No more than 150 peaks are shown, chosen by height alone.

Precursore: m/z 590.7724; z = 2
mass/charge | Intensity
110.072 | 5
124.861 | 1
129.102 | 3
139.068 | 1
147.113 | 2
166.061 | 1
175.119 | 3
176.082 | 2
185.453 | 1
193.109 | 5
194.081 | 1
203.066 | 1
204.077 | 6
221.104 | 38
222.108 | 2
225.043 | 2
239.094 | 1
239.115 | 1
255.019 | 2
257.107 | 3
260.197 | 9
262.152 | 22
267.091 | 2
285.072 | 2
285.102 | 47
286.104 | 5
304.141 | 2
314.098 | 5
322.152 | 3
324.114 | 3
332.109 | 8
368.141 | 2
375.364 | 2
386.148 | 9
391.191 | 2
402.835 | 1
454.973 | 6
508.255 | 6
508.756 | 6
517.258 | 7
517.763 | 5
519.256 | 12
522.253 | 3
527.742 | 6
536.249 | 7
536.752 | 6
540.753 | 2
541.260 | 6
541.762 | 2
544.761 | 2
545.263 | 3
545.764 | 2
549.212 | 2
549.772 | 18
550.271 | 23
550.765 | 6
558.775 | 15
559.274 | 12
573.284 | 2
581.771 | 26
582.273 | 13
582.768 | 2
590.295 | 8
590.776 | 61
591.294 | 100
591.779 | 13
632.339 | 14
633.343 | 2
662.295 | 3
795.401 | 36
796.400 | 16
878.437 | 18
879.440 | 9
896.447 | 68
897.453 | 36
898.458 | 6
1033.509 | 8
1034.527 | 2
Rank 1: M(ox)HTYIQESR
Confidence: 0.99
PTMs: oxidation on M1
Chemical formula: C49H77N15O17S
Theoretical neutral mass: 1179.5343 Da
Precursor error: -3.4 ppm
Explained intensity: 65%
Source protein: Leucine-rich repeat-containing protein 39 (LRRC39, Q96DD0)
Protein's organism: Homo sapiens
Precursor neutral mass: 1179.530 Da
Residues the ladder does not order: none
Annotation:
imm(H) 110.07
y1 175.12
b2-CH4SO 221.10
b2-CH4SO isotope 222.11
internal-HT 239.12
a2 257.11
y2 262.15
b2-H2O 267.09
b2 285.10
b2 isotope 286.10
b3-CH4SO 322.15
b3-H2O 368.14
b3 386.15
y3 391.19
y8-H2O²⁺ 508.26
y8-H2O²⁺ isotope 508.76
y8²⁺ 517.26
y8²⁺ isotope 517.76
y4 519.26
b4 549.21
precursor-CH4SO²⁺ 558.78
precursor-CH4SO²⁺ isotope 559.27
precursor-H2O²⁺ 581.77
precursor-H2O²⁺ isotope 582.27
precursor²⁺ 590.78
y5 632.34
y5 isotope 633.34
b5 662.30
y6 795.40
y6 isotope 796.40
y7-H2O 878.44
y7-H2O isotope 879.44
y7 896.45
y7 isotope 897.45
y7 2nd isotope 898.46
y8 1033.51

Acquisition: The specimen is from Homo sapiens. Fragmented by HCD.